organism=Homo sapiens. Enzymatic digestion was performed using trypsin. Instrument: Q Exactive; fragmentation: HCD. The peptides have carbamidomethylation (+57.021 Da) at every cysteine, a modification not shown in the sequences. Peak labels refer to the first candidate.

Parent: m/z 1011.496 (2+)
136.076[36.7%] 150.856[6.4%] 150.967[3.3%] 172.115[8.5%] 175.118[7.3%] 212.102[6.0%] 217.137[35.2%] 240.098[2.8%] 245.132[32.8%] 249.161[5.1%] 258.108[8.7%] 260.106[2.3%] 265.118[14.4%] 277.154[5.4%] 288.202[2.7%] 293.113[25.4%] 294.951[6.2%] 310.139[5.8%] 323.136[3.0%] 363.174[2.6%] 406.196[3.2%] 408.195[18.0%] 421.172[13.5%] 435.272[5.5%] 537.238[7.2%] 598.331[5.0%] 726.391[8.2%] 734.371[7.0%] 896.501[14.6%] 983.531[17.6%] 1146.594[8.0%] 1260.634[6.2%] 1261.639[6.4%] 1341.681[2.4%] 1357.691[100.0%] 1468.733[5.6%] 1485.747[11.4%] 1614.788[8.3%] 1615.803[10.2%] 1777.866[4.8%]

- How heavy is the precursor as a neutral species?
  The m/z less the proton mass (1.00728), all multiplied by 2, is 2020.977 Da.

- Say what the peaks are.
  136.076: imm(Y), 175.118: y1, 212.102: internal PN, 217.137: a2, 240.098: internal EQ-H2O, 245.132: b2, 249.161: internal LY-CO, 258.108: internal EQ, 265.118: internal YE-CO, 277.154: internal LY, 288.202: y2, 293.113: internal YE, 406.196: internal LYE, 408.195: b3, 421.172: internal YEQ, 435.272: y3, 537.238: b4, 598.331: y4, 726.391: y5, 734.371: y12-H2O^2+, 896.501: y7, 983.531: y8, 1146.594: y9, 1260.634: y10, 1261.639: y10 isotope, 1357.691: y11, 1468.733: y12-NH3, 1485.747: y12, 1614.788: y13, 1615.803: y13 isotope, 1777.866: y14

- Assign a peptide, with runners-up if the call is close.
  1. MLYEQPNYSGLQYFLR (99%)

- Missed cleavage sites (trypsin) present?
  No missed sites.

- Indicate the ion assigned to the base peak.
  mz=1357.691; ion=y11; description=the last 11 residues (PNYSGLQYFLR), charge 1+